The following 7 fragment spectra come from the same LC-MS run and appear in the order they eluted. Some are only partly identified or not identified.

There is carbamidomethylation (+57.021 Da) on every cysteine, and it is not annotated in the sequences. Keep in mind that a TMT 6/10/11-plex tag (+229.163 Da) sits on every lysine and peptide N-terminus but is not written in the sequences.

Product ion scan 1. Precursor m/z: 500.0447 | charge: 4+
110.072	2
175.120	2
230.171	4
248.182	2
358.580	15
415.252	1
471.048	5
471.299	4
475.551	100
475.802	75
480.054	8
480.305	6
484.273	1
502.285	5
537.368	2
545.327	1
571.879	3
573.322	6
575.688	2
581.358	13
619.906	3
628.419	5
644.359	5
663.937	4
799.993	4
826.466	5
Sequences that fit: {"AGGSAALS[+79.9663]PSKKR": 0.98}
Formula: C75[13C]12H153N21[15N]3O26P
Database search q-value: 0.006
Residues whose order the peaks leave open: A1-G3, L7-S8, P9-K12
Peaks accounted for: 475.551 parent-H3PO4^4 | 475.802 parent-H3PO4^4 iso1 | 358.580 y5^3 | 573.322 b5 | 644.359 b6 | 502.285 b4 | 628.419 y7-H3PO4^2 | 826.466 b8-H3PO4 | 799.993 y12-H3PO4^2 | 663.937 y8-H3PO4^2 | 230.171 intact tag | 571.879 y6-H3PO4^2 | 175.120 y1 | 537.368 y5^2 | 484.273 b4-H2O | 545.327 a5 | 415.252 b3

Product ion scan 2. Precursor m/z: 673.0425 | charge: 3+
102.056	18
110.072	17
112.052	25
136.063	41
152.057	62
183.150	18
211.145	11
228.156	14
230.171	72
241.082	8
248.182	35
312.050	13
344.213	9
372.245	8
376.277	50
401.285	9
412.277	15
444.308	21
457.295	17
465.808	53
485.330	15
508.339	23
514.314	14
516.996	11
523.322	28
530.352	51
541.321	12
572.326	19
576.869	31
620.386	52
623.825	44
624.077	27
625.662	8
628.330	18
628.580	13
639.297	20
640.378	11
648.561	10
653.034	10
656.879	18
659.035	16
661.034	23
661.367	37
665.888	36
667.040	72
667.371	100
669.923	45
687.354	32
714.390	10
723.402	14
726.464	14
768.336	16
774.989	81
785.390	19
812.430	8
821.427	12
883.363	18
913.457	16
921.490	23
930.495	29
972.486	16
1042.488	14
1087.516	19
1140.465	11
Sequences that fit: {"NLDDGIDDERLRK": 0.99}
Formula: C79[13C]8H147N23[15N]2O29
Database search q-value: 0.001
Residues whose order the peaks leave open: G5-D7, R10-R12
Peaks accounted for: 667.371 parent-NH3^3 | 230.171 intact tag | 667.040 parent-H2O^3 | 465.808 y5^2 | 376.277 y1 | 665.888 y9^2 | 687.354 b4 | 523.322 y6^2 | 1087.516 b8 | 572.326 b3 | 102.056 imm E | 656.879 y9-H2O^2 | 457.295 b2 | 972.486 b7 | 514.314 y6-H2O^2 | 723.402 y10^2 | 821.427 b12^2 | 714.390 y10-H2O^2 | 344.213 b1 | 401.285 y4^2

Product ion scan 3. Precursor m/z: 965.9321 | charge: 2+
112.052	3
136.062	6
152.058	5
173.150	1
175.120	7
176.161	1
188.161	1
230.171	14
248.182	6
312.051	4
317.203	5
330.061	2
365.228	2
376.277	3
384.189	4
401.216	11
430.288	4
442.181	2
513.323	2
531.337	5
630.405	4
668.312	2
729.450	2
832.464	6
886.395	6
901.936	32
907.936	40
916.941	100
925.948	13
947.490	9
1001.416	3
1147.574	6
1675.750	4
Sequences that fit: {"SLTVSDDAESS[+79.9663]EPER": 0.55, "SLTVSDDAES[+79.9663]SEPER": 0.45}
These differ only in where the modification sits.
Peaks accounted for (first sequence): 916.941 parent-H3PO4^2 | 230.171 intact tag | 401.216 y3 | 947.490 b7 | 175.120 y1 | 832.464 b6 | 1147.574 b9 | 886.395 y8-H3PO4 | 317.203 b1 | 531.337 b3 | 630.405 b4 | 430.288 b2 | 384.189 y3-NH3 | 1001.416 y9-H3PO4 | 513.323 b3-H2O

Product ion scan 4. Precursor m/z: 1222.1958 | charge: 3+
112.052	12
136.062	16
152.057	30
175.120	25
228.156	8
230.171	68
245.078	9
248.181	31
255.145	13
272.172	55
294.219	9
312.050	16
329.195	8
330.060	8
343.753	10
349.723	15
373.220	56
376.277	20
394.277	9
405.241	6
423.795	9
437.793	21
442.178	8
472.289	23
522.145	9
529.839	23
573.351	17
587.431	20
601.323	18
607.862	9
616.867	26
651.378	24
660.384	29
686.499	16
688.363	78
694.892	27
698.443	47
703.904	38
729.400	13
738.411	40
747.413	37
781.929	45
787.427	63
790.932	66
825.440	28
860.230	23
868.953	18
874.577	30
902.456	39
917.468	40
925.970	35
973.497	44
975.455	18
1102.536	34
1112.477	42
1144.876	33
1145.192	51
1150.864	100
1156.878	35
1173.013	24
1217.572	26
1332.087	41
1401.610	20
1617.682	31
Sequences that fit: {"KVTSPSSSSSSSS[+79.9663]SDSES[+79.9663]DDEADVSEVTPR": 0.25, "KVTSPSSSSSSS[+79.9663]SSDSES[+79.9663]DDEADVSEVTPR": 0.15, "KVTSPSSSSSS[+79.9663]SSSDSES[+79.9663]DDEADVSEVTPR": 0.15, "KVTSPSSSSS[+79.9663]SSSSDSES[+79.9663]DDEADVSEVTPR": 0.15, "anything else": 0.30}
These differ only in where the modification sits.
Peaks accounted for (first sequence): 688.363 y6 | 230.171 intact tag | 790.932 b12^2 | 787.427 y7 | 373.220 y3 | 272.172 y2 | 781.929 b12-H2O^2 | 973.497 y9 | 738.411 b11-H2O^2 | 902.456 y8 | 703.904 b10^2 | 747.413 b11^2 | 1102.536 y10 | 1617.682 y15-H3PO4 | 874.577 b4 | 660.384 b9^2 | 825.440 b13-H3PO4^2 | 694.892 b10-H2O^2 | 616.867 b8^2 | 1217.572 y11 | 175.120 y1 | 651.378 b9-H2O^2 | 472.289 y4 | 529.839 b6^2 | 437.793 b4^2 | 587.431 b1 | 1401.610 y13-H3PO4 | 975.455 b15^2 | 868.953 b14-H3PO4^2 | 573.351 b7^2 | 686.499 b2 | 255.145 y2-NH3 | 343.753 b2^2 | 394.277 b3^2 | 607.862 b8-H2O^2 | 245.078 int(DE) | 294.219 b1^2

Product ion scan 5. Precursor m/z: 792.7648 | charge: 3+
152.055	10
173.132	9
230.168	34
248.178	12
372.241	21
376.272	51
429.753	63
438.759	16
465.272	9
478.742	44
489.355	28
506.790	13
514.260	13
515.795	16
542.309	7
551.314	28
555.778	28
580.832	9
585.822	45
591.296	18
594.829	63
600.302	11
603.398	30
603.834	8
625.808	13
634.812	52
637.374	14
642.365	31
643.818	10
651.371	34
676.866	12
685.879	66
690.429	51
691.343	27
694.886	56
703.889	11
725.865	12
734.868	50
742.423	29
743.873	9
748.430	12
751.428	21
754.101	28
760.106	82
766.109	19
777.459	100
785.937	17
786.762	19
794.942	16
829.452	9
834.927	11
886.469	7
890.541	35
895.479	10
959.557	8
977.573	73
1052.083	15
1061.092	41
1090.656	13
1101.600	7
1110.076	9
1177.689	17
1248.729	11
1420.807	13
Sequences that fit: {"S[+79.9663]KSDATASISLSSNLK": 0.75, "SKS[+79.9663]DATASISLSSNLK": 0.20}
These differ only in where the modification sits.
Peaks accounted for (first sequence): 777.459 y5 | 760.106 parent-H3PO4^3 | 977.573 y7 | 594.829 b8-H3PO4^2 | 429.753 b4-H3PO4^2 | 694.886 b10-H3PO4^2 | 634.812 b8-H2O^2 | 376.272 y1 | 690.429 y4 | 734.868 b10-H2O^2 | 478.742 b4^2 | 890.541 y6 | 651.371 b9-H3PO4^2 | 230.168 intact tag | 603.398 y3 | 555.778 b6-H2O^2 | 489.355 y2 | 551.314 b7-H3PO4^2 | 751.428 b11-H3PO4^2 | 372.241 b3-H3PO4^2 | 786.762 parent-H2O^3 | 591.296 b7-H2O^2 | 1177.689 y9 | 515.795 b6-H3PO4^2 | 794.942 b12-H3PO4^2 | 1420.807 y12 | 1090.656 y8 | 514.260 b5^2 | 834.927 b12-H2O^2 | 600.302 b7^2 | 1248.729 y10 | 895.479 b14-H3PO4^2 | 643.818 b8^2 | 743.873 b10^2 | 580.832 y9-NH3^2 | 465.272 b5-H3PO4^2 | 959.557 y7-H2O

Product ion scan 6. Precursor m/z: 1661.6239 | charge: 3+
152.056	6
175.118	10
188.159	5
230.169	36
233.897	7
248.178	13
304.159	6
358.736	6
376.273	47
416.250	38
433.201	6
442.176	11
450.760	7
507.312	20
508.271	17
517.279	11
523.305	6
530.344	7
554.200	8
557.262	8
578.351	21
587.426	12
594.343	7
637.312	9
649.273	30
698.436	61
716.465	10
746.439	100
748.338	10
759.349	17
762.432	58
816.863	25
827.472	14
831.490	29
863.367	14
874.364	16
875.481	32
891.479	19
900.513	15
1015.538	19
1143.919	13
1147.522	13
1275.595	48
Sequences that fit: {"KEDS[+79.9663]DEEEDDDS[+79.9663]EEDEEDDEDEDEDEDEIEPAAM[+15.9949]K": 0.90}
Formula: C182[13C]12H293N40[15N]3O103P2S
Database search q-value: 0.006
Residues whose order the peaks leave open: S4-D5, E6-I29, P31-A32
Peaks accounted for: 698.436 y5-CH4SO | 762.432 y5 | 376.273 y1 | 416.250 b3^2 | 230.169 intact tag | 831.490 b3 | 816.863 b10-H3PO4^2 | 1015.538 b5-H3PO4 | 891.479 y6 | 759.349 b9-H3PO4^2 | 508.271 b5-H3PO4^2 | 900.513 b4-H3PO4 | 827.472 y6-CH4SO | 587.426 b1 | 716.465 b2 | 637.312 b7-H3PO4^2 | 557.262 b5^2 | 450.760 b4-H3PO4^2 | 530.344 y3-CH4SO | 594.343 y3 | 358.736 b2^2 | 523.305 y2

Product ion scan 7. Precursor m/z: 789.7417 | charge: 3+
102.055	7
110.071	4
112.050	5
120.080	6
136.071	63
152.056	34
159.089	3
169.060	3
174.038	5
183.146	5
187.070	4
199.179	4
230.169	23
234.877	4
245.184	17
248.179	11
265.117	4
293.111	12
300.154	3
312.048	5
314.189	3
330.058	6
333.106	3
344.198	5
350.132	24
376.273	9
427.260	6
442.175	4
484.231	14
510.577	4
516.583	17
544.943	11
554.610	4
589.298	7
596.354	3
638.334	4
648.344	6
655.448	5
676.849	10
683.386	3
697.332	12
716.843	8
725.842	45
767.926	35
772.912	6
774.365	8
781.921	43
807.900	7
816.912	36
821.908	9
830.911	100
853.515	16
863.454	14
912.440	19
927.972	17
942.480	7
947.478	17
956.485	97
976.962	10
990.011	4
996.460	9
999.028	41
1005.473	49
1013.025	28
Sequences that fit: {"LRRES[+79.9663]PESEGPIYEGLIL": 0.99}
Formula: C99[13C]4H169N25[15N]O35P
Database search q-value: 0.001
Residues whose order the peaks leave open: L1-R3, E4-E7, S8-E9
Peaks accounted for: 830.911 b12^2 | 956.485 b15-H3PO4^2 | 1005.473 b15^2 | 725.842 b10^2 | 781.921 b12-H3PO4^2 | 1013.025 b16-H3PO4^2 | 350.132 int(YEG) | 230.169 intact tag | 912.440 b13^2 | 245.184 y2 | 927.972 b14-H3PO4^2 | 853.515 b5-H3PO4 | 863.454 b13-H3PO4^2 | 697.332 b9^2 | 293.111 int(YE) | 976.962 b14^2 | 676.849 b10-H3PO4^2 | 821.908 b12-H2O^2 | 996.460 b15-H2O^2 | 716.843 b10-H2O^2 | 774.365 b11^2 | 589.298 b7^2 | 102.055 imm E | 648.344 b9-H3PO4^2 | 427.260 b5-H3PO4^2 | 655.448 b3 | 265.117 int(YE-CO) | 187.070 int(EG) | 300.154 int(EGL) | 169.060 int(EG-H2O)

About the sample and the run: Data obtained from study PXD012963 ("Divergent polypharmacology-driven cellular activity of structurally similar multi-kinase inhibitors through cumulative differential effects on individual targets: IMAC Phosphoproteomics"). The biological source of the sample is Homo sapiens. Recorded for this sample: strain: NCI-H1155; material: cells; health: lung cancer cell line; dose: 1 µM; time: 3 h; extract: IMAC phosphopeptide enrichment; tmt channels: DMSO vehicle, foretinib, cabozantinib (duplicates each). Digestion protease: trypsin. Run on Q Exactive.